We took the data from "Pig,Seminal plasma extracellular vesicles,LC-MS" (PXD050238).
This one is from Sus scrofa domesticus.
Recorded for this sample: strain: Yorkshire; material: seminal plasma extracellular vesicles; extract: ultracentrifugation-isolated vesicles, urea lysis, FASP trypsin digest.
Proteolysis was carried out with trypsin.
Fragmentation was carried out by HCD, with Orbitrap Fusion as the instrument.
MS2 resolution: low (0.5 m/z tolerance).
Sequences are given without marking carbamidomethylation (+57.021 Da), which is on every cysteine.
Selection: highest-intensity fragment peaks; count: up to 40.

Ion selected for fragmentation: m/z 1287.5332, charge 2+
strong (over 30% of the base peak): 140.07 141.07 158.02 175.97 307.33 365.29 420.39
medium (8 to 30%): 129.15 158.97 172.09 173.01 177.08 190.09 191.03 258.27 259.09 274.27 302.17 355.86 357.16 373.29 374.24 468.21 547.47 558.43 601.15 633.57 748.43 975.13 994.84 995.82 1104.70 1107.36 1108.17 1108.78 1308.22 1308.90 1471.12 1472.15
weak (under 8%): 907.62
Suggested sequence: GDEEDSDPCVYEALSDSDAVLCK
Estimated confidence: 90%
Precursor neutral mass: 2573.052 Da | Residues whose order the peaks leave open: G1-E3, E4-S6, P8-V10, Y11-L14, D16-V20, C22-K23
Identified fragments: y3 420.39 | y2 307.33 | y9 994.84 | y9 isotope 995.82 | y1-H2O 129.15 | b6 633.57 | b3 302.17 | b7 748.43 | a3 274.27 | b10 1104.70 | y8 907.62